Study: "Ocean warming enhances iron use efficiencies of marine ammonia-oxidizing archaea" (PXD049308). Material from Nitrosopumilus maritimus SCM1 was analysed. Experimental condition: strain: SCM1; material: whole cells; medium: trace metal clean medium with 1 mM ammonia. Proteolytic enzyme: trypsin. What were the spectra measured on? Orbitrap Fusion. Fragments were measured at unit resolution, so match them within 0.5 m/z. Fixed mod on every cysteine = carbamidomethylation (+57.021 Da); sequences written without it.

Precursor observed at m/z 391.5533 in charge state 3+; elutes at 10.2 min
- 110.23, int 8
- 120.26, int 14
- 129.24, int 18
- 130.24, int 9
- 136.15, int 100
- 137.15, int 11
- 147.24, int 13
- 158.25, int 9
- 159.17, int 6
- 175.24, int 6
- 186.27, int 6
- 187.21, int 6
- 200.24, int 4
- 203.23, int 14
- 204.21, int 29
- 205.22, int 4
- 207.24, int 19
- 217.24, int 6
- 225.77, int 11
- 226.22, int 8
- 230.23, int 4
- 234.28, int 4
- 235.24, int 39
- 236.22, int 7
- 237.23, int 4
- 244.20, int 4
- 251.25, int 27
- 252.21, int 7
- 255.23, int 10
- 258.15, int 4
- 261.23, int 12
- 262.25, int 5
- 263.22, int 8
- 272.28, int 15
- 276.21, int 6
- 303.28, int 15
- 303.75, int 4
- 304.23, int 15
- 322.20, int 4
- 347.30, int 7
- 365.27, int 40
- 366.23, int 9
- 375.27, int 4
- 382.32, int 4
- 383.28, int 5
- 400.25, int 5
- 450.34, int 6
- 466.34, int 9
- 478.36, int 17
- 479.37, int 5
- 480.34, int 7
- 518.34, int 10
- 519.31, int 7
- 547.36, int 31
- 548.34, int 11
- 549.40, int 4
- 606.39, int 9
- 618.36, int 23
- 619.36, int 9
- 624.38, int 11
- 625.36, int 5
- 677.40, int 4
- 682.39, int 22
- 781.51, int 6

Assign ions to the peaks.
147.24,y1
204.21,y2
303.28,y3
466.34,y4
624.38,y6
251.25,b2
365.27,b3
478.36,b4
606.39,b6
129.24,y1-H2O
677.40,y7-H2O
347.30,b3-H2O
450.34,a4
110.23,imm(H)
136.15,imm(Y)
366.23,b3+i
479.37,b4+i
625.36,y6+i

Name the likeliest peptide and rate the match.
{"LHNIAGTYVGK": "99%"}

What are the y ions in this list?
y1, y2, y3, y4 and y6.

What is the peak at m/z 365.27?
Assignment for m/z 365.27: b3, i.e. the first 3 residues (LHN), charge 1+.

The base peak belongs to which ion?
That peak, m/z 136.15, is imm(Y): the immonium ion of tyrosine.